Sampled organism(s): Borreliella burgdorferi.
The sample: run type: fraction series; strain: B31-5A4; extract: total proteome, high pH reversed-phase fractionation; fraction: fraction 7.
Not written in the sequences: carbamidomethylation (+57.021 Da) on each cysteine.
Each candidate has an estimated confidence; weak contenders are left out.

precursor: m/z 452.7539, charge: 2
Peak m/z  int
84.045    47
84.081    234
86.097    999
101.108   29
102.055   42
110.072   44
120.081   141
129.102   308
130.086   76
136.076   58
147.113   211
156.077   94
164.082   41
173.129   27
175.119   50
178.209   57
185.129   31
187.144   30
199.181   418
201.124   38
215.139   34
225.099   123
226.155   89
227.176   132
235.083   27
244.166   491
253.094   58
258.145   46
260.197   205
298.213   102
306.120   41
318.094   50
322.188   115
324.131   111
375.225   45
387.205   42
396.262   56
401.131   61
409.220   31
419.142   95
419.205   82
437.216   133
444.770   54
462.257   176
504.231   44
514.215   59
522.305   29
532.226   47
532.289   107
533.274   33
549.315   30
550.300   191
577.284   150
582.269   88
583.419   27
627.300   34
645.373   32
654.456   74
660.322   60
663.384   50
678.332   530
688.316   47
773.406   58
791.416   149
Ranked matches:
1. ILTN(deam)SDLK - very high, 99%
Elemental formula: C39H69N9O15
Error: +2.1 ppm
Intensity explained: 56%
Cleavages seen: 7 of 7
Neutral mass: 903.493 Da
Explained peaks:
86.097 imm(L/I)
678.332 y6
199.181 a2
129.102 y1-H2O
84.081 imm(K-NH3)
147.113 y1
260.197 y2
462.257 y4
577.284 y5
791.416 y7
227.176 b2
419.142 int TN(deam)SD
130.086 y1-NH3
660.322 y6-H2O
773.406 y7-H2O
318.094 int N(deam)SD
375.225 y3
387.205 y7-H2O++
627.300 b6-H2O
215.139 int LT
187.144 int LT-CO
101.108 imm(K)